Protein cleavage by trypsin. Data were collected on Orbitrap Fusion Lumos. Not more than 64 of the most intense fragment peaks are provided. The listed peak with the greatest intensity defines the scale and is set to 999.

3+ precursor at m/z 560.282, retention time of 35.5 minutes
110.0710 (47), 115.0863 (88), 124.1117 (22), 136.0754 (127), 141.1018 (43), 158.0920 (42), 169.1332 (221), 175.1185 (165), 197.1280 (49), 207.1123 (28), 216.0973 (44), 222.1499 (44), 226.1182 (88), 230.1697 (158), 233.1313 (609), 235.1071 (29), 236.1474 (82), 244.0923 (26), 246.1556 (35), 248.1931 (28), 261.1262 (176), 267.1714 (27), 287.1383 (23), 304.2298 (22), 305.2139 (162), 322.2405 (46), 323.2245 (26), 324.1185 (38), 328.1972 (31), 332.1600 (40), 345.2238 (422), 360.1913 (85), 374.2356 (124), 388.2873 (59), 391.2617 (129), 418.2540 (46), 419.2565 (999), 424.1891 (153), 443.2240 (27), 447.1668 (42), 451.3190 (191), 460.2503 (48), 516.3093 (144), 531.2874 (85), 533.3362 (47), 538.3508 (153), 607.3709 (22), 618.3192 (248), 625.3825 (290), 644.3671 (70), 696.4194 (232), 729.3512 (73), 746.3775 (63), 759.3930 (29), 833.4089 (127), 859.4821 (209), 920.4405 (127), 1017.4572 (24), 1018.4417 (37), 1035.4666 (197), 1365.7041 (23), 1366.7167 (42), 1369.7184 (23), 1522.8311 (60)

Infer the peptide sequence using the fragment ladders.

The uncharged mass of the precursor at m/z 560.282 (3+) is 1677.824 Da.

The y ladder begins at 19.018 (water plus a proton) and is read from the C-terminus:
y1 175.1185: +156.1007 = R
y3 345.2238: +170.1053 = a mass that would fit A + V, or G + L/I
y4 460.2503: +115.0265 = D
y5 531.2874: +71.0371 = A
y6 618.3192: +87.0318 = S
y7 746.3775: +128.0583 = Q
y8 833.4089: +87.0314 = S
y9 920.4405: +87.0316 = S
y10 1035.4666: +115.0261 = a gap consistent with D
Spacing between the final y ion and MH+: 643.36 = a gap, left open

b series, read from the N-terminus, beginning at a proton (1.007):
b1 419.2565: +418.2492 = N with the terminal +304.21
b2 516.3093: +97.0528 = P
b3 644.3671: +128.0578 = Q
b4 759.3930: +115.0259 = a gap consistent with D

So far the sequence reads (+304.21)-NPQ{115.0259}SSQSAD{170.1053}R, with masses in place of the unread parts.

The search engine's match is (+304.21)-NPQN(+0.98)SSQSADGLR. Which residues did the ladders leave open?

N(+0.98) weighs 115.027, for the gap of 115.0259.
GL weighs 170.106, for the gap of 170.1053.
Peptide mass: 1677.824 Da (calculated).

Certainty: very high
Peak identities: y1-NH3 = 158.0920; y1 = 175.1185; internal-SQ = 216.0973; internal-PQ = 226.1182; internal-QN(+0.98) = 244.0923; whole tag = 305.2139; y3-NH3 = 328.1972; y3 = 345.2238; a1 = 391.2617; b1 = 419.2565; y4-NH3 = 443.2240; y4 = 460.2503; b2 = 516.3093; y5 = 531.2874; y6 = 618.3192; b3 = 644.3671; y7-NH3 = 729.3512; y7 = 746.3775; b4 = 759.3930; y8 = 833.4089; y9 = 920.4405; y10-H2O = 1017.4572; y10-NH3 = 1018.4417; y10 = 1035.4666